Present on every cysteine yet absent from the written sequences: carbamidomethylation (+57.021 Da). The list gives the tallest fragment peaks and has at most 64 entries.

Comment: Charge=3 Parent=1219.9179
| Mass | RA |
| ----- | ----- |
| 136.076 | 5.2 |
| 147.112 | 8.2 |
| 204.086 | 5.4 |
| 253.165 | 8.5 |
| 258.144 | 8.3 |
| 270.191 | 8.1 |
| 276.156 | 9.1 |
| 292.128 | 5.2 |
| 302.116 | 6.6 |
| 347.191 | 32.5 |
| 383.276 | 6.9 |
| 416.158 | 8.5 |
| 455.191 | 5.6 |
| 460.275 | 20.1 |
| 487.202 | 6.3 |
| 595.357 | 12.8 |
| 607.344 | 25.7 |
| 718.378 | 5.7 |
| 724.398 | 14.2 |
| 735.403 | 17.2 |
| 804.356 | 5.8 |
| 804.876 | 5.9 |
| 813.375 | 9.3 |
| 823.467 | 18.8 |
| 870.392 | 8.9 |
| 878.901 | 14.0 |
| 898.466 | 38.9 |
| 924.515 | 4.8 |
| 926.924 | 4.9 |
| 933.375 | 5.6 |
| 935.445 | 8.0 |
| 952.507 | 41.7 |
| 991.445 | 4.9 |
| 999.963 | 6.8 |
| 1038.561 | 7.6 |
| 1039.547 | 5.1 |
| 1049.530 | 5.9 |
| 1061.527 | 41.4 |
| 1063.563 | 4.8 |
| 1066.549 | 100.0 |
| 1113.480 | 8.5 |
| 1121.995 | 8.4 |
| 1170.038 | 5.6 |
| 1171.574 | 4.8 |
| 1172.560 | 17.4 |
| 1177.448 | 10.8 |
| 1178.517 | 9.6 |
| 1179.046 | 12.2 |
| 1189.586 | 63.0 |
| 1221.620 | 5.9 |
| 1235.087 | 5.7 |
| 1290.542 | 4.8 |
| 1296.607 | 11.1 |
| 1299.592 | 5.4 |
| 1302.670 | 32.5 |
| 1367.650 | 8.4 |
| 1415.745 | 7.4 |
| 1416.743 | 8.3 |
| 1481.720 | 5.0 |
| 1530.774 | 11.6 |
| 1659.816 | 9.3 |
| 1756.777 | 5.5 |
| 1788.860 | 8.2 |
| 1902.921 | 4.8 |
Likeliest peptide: IRLPDEVENPGM[+15.9949]NSGMLEEDLIQYYQFLAEK
Posterior probability: 95%
PTMs: oxidation on M12
Formula: C161H249N39O54S2
Precursor mass error: -1.6 ppm
Backbone bonds with an ion: 24 of 30
Protein's organism: Homo sapiens
Observed mass: 3656.732 Da
Residues whose order the peaks leave open: I1-R2, P4-D5, P10-M12, N13-G15
Peak assignments:
136.076  Imm-Y
147.112  y1
253.165  b2-NH3
258.144  y2-H2O
270.191  b2
276.156  y2
292.128  internal QY
302.116  internal PGM[+15.9949]
347.191  y3
383.276  b3
416.158  internal NPGM[+15.9949]
455.191  internal QYY
460.275  y4
487.202  internal LEED
595.357  b5
607.344  y5
718.378  y6-NH3
724.398  b6
735.403  y6
804.876  b15-NH3^2
813.375  b15^2
823.467  b7
870.392  b16-NH3^2
878.901  b16^2
898.466  y7
924.515  a8
926.924  b17-NH3^2
935.445  b17^2
952.507  b8
991.445  b18-NH3^2
999.963  b18^2
1038.561  a9
1049.530  b9-NH3
1061.527  y8
1066.549  b9
1113.480  b20-NH3^2
1121.995  b20^2
1170.038  b21-NH3^2
1171.574  y9-H2O
1172.560  y9-NH3
1189.586  y9
1235.087  b22^2
1296.607  y22^2
1302.670  y10
1367.650  b12
1415.745  y11
1416.743  y11 13C
1530.774  y12
1659.816  y13
1756.777  b16
1788.860  y14

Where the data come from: The sample comes from Homo sapiens. Proteins were proteolysed with trypsin. Frag. method: HCD.